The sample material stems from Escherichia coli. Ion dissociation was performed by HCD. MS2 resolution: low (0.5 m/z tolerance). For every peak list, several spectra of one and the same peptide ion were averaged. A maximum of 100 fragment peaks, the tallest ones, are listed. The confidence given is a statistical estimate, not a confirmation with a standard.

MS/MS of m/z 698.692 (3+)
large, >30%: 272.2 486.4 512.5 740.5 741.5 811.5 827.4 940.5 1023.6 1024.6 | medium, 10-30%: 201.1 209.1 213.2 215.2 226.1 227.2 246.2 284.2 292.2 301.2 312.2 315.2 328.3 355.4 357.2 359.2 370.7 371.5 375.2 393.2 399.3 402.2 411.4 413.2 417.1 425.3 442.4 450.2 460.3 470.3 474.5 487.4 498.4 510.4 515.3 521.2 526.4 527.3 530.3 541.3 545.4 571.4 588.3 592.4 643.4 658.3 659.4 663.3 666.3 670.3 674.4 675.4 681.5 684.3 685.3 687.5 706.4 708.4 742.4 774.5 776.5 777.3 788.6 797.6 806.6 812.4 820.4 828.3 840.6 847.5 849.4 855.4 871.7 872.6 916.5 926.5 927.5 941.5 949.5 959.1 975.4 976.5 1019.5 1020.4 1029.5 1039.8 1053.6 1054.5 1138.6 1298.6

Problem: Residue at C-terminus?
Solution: That is arginine (R).

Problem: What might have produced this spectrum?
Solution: DDNGIVQLWLISPQGGEPR [0.99]

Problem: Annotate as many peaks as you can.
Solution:
ion	m/z
y7	740.5
y8	827.4
y7+i	741.5
y9	940.5
y2	272.2
b9-18^2	512.5
y5 or b5	515.3
y10	1053.6
b8	855.4
y6	643.4
y8+i	828.3
b4	402.2
y10+i	1054.5
y9+i	941.5
y10^2	527.3